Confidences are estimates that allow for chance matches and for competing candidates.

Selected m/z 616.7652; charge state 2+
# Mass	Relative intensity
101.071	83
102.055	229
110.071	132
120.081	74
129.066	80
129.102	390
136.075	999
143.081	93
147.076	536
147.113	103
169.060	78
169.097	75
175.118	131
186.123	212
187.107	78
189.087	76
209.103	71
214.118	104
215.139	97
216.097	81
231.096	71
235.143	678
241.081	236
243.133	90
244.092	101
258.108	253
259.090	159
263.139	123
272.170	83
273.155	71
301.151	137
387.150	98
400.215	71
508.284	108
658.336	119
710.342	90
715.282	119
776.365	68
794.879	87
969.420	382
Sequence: AADQEEAIEEGA
Estimated probability: 65%
Ion assignments: y2 (147.076) | b2 (143.081) | b3 (258.108) | b7 (715.282) | y2-H2O (129.066) | y4-H2O (387.150) | immonium Q (101.071) | immonium E (102.055)

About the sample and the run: The proteins were cleaved with trypsin. Acquisition: HCD on Q Exactive.